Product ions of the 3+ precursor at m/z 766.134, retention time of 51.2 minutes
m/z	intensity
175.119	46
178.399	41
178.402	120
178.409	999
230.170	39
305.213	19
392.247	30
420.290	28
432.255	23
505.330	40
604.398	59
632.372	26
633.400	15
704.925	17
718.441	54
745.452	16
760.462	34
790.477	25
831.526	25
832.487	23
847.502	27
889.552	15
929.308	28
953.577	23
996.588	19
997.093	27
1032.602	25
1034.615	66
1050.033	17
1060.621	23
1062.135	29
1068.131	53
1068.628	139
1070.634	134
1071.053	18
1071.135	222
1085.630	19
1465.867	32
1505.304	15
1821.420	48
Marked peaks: 175.12 (y1), 432.26 (y4), 632.37 (y6), 745.45 (y7), 832.49 (y8), 704.93 (y11^2), 1465.87 (y12), 392.25 (b1), 505.33 (b2), 604.40 (b3), 718.44 (b4), 831.53 (b5), 1032.60 (b8), 760.46 (precursor-NH3^3), 305.21 (tag ion)
Possible identities:
- [+304.2071]-SLVNLGGSK[+304.2071]SISISVAR | 0.99
PTMs: a TMTpro tag on the N-terminus and a TMTpro tag on K9 | Elemental formula: C88[13C]14H180N24[15N]4O30 | Theoretical neutral mass: 2295.3771 Da | Bond coverage: 12 of 16 | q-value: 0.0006

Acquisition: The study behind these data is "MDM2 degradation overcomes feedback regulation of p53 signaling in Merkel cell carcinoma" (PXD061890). The sample material stems from Homo sapiens. Enzyme: trypsin. Fragmentation by HCD; spectra measured on Orbitrap Fusion Lumos.